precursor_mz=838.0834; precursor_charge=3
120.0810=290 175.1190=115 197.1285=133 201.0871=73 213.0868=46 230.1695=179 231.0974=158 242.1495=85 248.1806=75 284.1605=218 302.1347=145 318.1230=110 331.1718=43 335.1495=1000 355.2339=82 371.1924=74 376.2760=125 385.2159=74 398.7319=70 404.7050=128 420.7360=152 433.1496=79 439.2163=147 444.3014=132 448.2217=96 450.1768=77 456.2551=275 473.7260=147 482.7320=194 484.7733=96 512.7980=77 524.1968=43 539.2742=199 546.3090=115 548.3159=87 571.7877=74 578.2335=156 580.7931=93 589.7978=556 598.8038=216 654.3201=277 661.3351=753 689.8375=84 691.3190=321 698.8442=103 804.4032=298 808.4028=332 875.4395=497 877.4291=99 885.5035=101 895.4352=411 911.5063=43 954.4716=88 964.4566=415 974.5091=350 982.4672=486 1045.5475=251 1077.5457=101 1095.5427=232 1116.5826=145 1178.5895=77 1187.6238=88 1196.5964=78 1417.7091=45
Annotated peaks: 120.0810 immonium F; 175.1190 y1+; 201.0871 internal EA; 213.0868 internal TE-H2O; 230.1695 whole tag; 231.0974 internal TE; 242.1495 internal IQ; 302.1347 internal TEA; 318.1230 y2-NH3+; 335.1495 y2+; 355.2339 internal LIQ; 433.1496 y3-NH3+; 450.1768 y3+; 546.3090 b3+; 578.2335 y4+; 661.3351 b4+; 691.3190 y5+; 804.4032 y6+; 808.4028 b5+; 875.4395 y7+; 877.4291 b6-H2O+; 895.4352 b6+; 954.4716 a7+; 964.4566 b7-H2O+; 974.5091 y8+; 982.4672 b7+; 1045.5475 y9+; 1077.5457 b8-H2O+; 1095.5427 b8+; 1116.5826 y10+; 1178.5895 b9-H2O+; 1187.6238 y11+; 1196.5964 b9+; 1417.7091 y13+
First choice: [TMT6plex]-TSQDFSSLTEAAAVALIQDC[Carbamidomethyl]R, probability 0.90
Chemical formula: C103[13C]4H175N28[15N]O38S; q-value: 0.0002; Protein's organism: Homo sapiens; Precursor neutral mass: 2511.228 Da

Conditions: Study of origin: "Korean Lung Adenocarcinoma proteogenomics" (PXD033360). The sample comes from Homo sapiens. Recorded for this sample: material: lung tissue; clinical group: never-smoker lung adenocarcinoma without EGFR or ALK alteration; extract: tryptic peptides, high-pH reversed-phase fraction, global proteome; fraction: 17. Digestion protease: trypsin. Instrument: Q Exactive, HCD.